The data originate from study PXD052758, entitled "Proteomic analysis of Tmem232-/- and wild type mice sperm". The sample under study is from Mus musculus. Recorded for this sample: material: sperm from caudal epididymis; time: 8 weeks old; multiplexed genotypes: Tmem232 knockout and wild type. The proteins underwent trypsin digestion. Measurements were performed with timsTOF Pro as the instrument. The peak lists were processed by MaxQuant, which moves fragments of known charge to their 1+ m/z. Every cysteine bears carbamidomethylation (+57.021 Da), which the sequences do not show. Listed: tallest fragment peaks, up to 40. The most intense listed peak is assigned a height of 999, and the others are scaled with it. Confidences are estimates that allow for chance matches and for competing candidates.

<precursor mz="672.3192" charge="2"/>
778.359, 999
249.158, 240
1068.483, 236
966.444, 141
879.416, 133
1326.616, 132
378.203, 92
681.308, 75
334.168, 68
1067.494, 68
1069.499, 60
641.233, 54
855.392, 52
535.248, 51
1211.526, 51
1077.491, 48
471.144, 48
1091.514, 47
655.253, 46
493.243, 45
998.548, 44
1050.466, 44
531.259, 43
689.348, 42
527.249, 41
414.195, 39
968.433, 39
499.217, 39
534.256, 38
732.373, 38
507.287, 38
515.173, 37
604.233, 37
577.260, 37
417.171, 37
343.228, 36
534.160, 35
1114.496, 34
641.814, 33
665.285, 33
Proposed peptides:
- LYTSTPMGCSVK (99%)
Elemental formula: C57H94N14O19S2 | Explained intensity: 54% | Bonds covered: 6 of 11 | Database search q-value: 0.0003 | From protein: Lamin tail domain-containing protein 2 (Lmntd2, Q0VET5) | Position in protein: 49-60 | Observed mass: 1342.624 Da
Peak annotations: 249.16: a2, 378.20: b3, 493.24: y4, 534.26: y10^2, 681.31: y6, 778.36: y7, 879.42: y8, 966.44: y9, 1050.47: y10-NH3, 1067.49: y10